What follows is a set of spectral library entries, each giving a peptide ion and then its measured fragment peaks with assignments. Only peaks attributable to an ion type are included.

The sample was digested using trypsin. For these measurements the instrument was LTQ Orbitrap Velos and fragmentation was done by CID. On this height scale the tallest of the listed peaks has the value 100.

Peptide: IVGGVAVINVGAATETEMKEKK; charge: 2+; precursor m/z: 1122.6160
497.308 -> I=21 b6+
596.376 -> I=21 b7+
663.385 -> I=13 y5+
709.460 -> I=13 b8+
823.505 -> I=13 b9+
874.466 -> I=9 y16++
893.474 -> I=18 y7+
909.983 -> I=17 y17++
922.572 -> I=26 b10+
1008.029 -> I=8 y20-NH3++
1016.540 -> I=37 y20++
1022.508 -> I=7 y8+
1194.601 -> I=26 y10+
1265.639 -> I=14 y11+
1304.642 -> I=11 y12-H2O+
1322.662 -> I=100 y12+
1421.727 -> I=26 y13+
1518.749 -> I=12 y14-NH3+
1535.771 -> I=73 y14+
1631.838 -> I=10 y15-NH3+
1648.856 -> I=55 y15+
1747.929 -> I=14 y16+
1818.964 -> I=12 y17+
1970.030 -> I=10 b20+
Assignment confidence: 99%

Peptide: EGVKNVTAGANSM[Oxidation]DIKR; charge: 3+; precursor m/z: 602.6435
383.200 -> I=13 y6++
416.298 -> I=12 y3+
419.725 -> I=11 b9-H2O++
440.220 -> I=18 y7++
504.250 -> I=22 y9++
507.598 -> I=13 y14+++
531.324 -> I=10 y4+
539.765 -> I=16 y10++
555.779 -> I=10 b12-H2O++
559.630 -> I=66 y16+++
581.311 -> I=100 prec-CH4SO+++
590.293 -> I=33 y11++
609.336 -> I=13 b6-H2O+
639.826 -> I=29 y12++
696.848 -> I=71 y13++
710.384 -> I=9 b7-H2O+
760.897 -> I=18 y14++
765.393 -> I=13 y6+
781.418 -> I=11 b8-H2O+
838.437 -> I=10 b9-H2O+
879.431 -> I=18 y7+
909.481 -> I=10 b10-H2O+
Assignment confidence: 99%